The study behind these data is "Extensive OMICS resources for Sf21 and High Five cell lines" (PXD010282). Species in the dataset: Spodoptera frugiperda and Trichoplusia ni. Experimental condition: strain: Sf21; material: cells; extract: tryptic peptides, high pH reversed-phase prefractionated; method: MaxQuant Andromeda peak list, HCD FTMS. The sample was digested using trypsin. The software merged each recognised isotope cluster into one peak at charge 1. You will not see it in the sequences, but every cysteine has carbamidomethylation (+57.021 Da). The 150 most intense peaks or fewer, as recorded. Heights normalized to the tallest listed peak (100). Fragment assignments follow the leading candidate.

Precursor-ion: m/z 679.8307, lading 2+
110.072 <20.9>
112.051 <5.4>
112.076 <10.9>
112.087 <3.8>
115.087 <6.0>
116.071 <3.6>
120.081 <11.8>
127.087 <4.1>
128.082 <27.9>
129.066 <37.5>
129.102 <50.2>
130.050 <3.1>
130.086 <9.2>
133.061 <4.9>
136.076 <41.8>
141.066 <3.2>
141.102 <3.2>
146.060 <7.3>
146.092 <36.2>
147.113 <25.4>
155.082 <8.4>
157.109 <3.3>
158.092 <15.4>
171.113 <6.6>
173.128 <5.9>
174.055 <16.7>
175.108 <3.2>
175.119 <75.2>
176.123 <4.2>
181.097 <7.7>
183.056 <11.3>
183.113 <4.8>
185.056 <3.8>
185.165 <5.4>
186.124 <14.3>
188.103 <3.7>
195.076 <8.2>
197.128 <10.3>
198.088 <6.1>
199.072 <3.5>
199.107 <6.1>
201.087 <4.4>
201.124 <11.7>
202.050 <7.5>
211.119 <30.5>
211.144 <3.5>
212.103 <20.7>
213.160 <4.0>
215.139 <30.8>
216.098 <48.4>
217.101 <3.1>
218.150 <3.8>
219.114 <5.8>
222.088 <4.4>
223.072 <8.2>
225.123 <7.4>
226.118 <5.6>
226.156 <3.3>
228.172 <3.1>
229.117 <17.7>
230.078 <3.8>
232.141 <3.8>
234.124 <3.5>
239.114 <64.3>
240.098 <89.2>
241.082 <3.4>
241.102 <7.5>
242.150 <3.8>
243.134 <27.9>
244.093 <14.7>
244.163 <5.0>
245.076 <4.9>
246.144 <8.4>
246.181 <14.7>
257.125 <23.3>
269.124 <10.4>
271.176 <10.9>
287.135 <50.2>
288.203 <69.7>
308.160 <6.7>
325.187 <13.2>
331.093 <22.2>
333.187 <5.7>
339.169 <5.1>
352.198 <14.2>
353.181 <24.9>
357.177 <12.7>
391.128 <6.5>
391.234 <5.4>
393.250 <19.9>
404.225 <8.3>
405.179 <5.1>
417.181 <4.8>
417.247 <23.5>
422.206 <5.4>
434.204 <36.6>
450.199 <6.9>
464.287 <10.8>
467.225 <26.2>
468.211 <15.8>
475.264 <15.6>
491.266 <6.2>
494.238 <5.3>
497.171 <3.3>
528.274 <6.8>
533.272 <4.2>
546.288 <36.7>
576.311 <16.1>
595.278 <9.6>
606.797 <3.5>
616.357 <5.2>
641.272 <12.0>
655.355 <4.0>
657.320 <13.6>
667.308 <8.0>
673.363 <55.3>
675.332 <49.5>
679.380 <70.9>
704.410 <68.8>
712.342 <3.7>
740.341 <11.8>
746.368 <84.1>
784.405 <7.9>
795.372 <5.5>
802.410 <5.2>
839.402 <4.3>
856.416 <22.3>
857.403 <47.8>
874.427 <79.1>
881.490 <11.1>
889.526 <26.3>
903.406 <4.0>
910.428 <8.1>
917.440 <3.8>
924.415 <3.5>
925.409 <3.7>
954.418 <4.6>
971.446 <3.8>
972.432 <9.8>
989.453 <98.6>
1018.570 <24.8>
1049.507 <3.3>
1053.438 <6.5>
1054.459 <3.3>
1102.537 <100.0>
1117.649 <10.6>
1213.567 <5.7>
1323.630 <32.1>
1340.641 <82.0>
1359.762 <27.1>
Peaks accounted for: 175.119 = y1, 288.203 = y2, 417.247 = y3, 546.288 = y4, 675.332 = y5, 746.368 = y6, 874.427 = y7, 989.453 = y8, 1102.537 = y9, 257.125 = b2, 157.109 = y1-H2O, 158.092 = y1-NH3, 271.176 = y2-NH3, 528.274 = y4-H2O, 657.320 = y5-H2O, 856.416 = y7-H2O, 857.403 = y7-NH3, 971.446 = y8-H2O, 972.432 = y8-NH3, 1213.567 = y10-NH3, 606.797 = y10-H2O(2+), 239.114 = b2-H2O, 240.098 = b2-NH3, 352.198 = b3-H2O, 353.181 = b3-NH3, 467.225 = b4-H2O, 468.211 = b4-NH3, 595.278 = b5-H2O, 667.308 = b6-NH3, 924.415 = b8-H2O, 201.087 = AE internal, 201.124 = LD-CO internal, 215.139 = EL-CO internal, 216.098 = DQ-CO internal, 225.123 = EL-H2O internal, 229.117 = LD internal, 242.150 = QL internal, 243.134 = EL internal, 244.093 = DQ internal, 357.177 = QLD internal, 112.087 = immonium R-NH3, 176.123 = y1 M+1, 217.101 = DQ-CO internal M+1, 241.102 = b2-NH3 M+1
Likeliest peptide: QQLDQAEEELR
Match confidence: 99%
Runners-up: none in contention
Modifications: none
Mass error: -0.4 ppm
Explained intensity: 48%
Backbone bonds with an ion: 9 of 10
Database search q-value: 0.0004
Observed mass: 1357.647 Da
Residues the ladder does not order: none